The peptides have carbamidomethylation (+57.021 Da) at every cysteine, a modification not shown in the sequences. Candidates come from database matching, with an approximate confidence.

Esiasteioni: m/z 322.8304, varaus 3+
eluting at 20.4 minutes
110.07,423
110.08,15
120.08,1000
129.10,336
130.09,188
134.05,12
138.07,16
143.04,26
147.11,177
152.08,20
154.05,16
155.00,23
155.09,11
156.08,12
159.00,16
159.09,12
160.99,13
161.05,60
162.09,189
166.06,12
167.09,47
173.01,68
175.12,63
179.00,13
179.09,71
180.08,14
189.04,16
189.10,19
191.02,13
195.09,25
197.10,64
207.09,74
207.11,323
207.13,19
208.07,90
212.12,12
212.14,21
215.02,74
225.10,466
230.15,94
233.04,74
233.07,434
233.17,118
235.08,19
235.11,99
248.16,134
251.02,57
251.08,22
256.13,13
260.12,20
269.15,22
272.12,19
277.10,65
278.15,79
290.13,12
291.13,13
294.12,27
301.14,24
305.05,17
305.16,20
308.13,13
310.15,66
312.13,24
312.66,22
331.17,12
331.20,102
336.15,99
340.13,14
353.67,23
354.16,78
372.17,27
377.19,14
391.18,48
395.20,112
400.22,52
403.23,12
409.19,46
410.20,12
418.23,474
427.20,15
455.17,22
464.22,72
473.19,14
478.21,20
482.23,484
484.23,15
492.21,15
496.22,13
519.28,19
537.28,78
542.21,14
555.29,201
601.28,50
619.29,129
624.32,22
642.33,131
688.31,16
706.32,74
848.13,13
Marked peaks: 147.11 [y1 +K] | 248.16 [y2 +T] | 395.20 [y3 +M(ox)] | 482.23 [y4 +S] | 619.29 [y5 +H] | 310.15 [y5^2+] | 706.32 [y6 +S] | 353.67 [y6^2+] | 427.20 [y7^2+ +F] | 129.10 [y1-H2O] | 130.09 [y1-NH3] | 230.15 [y2-H2O] | 331.20 [y3-CH4SO] | 418.23 [y4-CH4SO] | 464.22 [y4-H2O] | 555.29 [y5-CH4SO] | 601.28 [y5-H2O] | 278.15 [y5-CH4SO^2+] | 301.14 [y5-H2O^2+] | 642.33 [y6-CH4SO] | 688.31 [y6-H2O] | 233.17 [a2] | 294.12 [int. SHS-H2O] | 312.13 [int. SHS] | 354.16 [int. FSH-H2O] | 372.17 [int. FSH] | 473.19 [int. HSM(ox)T] | 110.07 [imm(H)] | 120.08 [imm(F)]
Rank 1: IFSHSM(ox)TK (very high, 99%)
PTMs: oxidation on M6
Chemical formula: C42H67N11O13S
Precursor error: +5.5 ppm
Bond coverage: 7 of 7
Measured neutral mass: 965.469 Da
Order not fixed by the main ion series: none

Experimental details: The sample was taken from Homo sapiens. Fragmentation technique: HCD.